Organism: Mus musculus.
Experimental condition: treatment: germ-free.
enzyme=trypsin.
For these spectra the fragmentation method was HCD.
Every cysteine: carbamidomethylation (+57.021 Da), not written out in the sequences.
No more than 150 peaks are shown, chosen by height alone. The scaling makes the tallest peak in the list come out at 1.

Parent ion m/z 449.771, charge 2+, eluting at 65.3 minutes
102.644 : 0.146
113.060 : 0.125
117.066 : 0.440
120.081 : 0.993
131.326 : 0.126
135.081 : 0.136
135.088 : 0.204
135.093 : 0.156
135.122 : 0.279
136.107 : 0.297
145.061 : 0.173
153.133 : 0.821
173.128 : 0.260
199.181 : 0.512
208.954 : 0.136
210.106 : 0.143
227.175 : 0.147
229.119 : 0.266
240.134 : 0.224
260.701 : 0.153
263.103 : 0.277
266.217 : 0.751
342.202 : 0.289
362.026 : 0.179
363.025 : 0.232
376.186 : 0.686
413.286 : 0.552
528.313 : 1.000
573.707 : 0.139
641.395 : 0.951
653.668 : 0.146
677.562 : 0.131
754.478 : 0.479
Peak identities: y1 = 153.13; y2 = 266.22; y3 = 413.29; y4 = 528.31; y5 = 641.40; y6 = 754.48; b2 = 145.06; y1-H2O = 135.12; y1-NH3 = 136.11; b3-H2O = 240.13; a2 = 117.07; int. LL-CO = 199.18; int. LL = 227.18; int. LD = 229.12; int. DF = 263.10; int. LLD = 342.20; int. LDF = 376.19; F immonium = 120.08
Hits: {"GSLLDFLK[Label:13C(6)]": "very strong, 99%"}
Modifications: a heavy SILAC label on K8
Calculated mass: 897.5267 Da
Explained intensity: 79%
Residues whose order the peaks leave open: G1-S2